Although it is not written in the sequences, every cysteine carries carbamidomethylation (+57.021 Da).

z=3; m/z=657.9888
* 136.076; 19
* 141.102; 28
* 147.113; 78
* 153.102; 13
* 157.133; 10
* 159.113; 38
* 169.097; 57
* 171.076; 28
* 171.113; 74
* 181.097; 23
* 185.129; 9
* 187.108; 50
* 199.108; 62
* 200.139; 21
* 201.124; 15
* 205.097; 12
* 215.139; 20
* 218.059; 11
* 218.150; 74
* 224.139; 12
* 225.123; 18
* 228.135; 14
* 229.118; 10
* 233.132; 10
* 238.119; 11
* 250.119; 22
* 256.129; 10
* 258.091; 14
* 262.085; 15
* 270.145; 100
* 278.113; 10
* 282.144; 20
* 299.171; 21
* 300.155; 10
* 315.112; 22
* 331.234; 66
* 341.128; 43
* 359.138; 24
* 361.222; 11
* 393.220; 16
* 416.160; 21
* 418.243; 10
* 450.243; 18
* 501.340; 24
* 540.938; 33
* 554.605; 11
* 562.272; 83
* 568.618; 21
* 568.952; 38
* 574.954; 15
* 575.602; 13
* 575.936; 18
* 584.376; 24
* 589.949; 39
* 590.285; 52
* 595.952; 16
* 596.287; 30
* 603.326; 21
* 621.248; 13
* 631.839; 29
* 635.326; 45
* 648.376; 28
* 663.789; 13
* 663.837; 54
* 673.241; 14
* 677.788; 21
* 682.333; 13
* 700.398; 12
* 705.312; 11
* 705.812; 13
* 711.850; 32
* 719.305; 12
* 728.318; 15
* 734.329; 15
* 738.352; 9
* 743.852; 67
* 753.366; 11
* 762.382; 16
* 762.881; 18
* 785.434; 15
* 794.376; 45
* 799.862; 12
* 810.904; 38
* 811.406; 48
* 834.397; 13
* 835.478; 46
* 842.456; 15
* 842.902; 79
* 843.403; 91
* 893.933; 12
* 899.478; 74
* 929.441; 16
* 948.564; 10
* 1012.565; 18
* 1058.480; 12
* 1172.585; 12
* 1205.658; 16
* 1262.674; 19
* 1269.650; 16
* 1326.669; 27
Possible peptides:
- VSTPTCGPCLGGHM(+15.99)GILAK (confidence 0.99)
PTMs: oxidation on M14
Elemental formula: C82H138N24O26S3
Intensity explained: 66%
Bonds covered: 16 of 18
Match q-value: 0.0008
Taxon: Acetivibrio thermocellus
Measured neutral mass: 1970.945 Da
Peptide ends: one end was not made by the enzyme
Peak annotations: 270.145 (b3-H2O+), 843.403 (y16++ M+1), 562.272 (y16+++), 842.902 (y16++), 147.113 (y1+), 899.478 (y9+), 218.150 (y2+), 743.852 (y14++), 331.234 (y3+), 169.097 (b2-H2O+), 663.837 (y13++), 187.108 (b2+), 811.406 (y16-CH4SO++ M+1), 835.478 (y9-CH4SO+), 794.376 (y15++), 635.326 (y12++), 341.128 (int. PTC-H2O), 810.904 (y16-CH4SO++), 159.113 (a2+), 711.850 (y14-CH4SO++), 596.287 (y17+++ M+1), 631.839 (y13-CH4SO++), 648.376 (y6+), 1326.669 (y13+), 501.340 (y5+), 359.138 (int. PTC), 584.376 (y6-CH4SO+), 315.112 (int. CGP), 416.160 (int. PTCG), 200.139 (y2-H2O+), 603.326 (y12-CH4SO++), 282.144 (int. TPT-H2O), 1262.674 (y13-CH4SO+), 450.243 (y9++), 1012.565 (y10+), 762.881 (y15-CH4SO++ M+1), 393.220 (y7++), 762.382 (y15-CH4SO++), 595.952 (y17+++), 1269.650 (y12+), 842.456 (y8+), 785.434 (y7+), 201.124 (y2-NH3+), 673.241 (int. PTCGPC), 228.135 (int. LGG), 834.397 (y16-NH3++), 1172.585 (y11+), 361.222 (y7-CH4SO++), 948.564 (y10-CH4SO+), 418.243 (y9-CH4SO++), 300.155 (int. TPT)

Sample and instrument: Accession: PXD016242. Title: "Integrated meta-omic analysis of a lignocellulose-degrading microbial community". Conditions of this sample: organism: SEM1b microbial consortium (Ruminiclostridium thermocellum, Coprothermobacter proteolyticus, Methanothermobacter thermautotrophicus and others); material: cells from culture; medium: spruce cellulose medium; time: 38 h. Cleaved with trypsin. Mass spectrometer Q Exactive, fragmentation HCD.